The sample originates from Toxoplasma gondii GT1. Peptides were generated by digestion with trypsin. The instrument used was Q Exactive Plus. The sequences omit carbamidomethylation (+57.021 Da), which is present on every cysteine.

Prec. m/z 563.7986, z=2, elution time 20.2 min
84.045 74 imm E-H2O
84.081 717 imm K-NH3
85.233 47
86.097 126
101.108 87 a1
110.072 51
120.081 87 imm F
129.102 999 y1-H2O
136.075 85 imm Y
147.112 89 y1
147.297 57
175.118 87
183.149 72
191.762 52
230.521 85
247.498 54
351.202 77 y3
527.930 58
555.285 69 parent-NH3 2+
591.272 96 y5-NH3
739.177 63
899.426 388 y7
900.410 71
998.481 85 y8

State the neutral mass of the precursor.
1125.583 Da, from (m/z − 1.00728) × 2.

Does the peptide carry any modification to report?
No, nothing to report.

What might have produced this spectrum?
KVYQQEGFK (almost certain)

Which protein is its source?
ADP/ATP translocase (TGGT1_249900, A0A125YLS5), residues 279 to 287.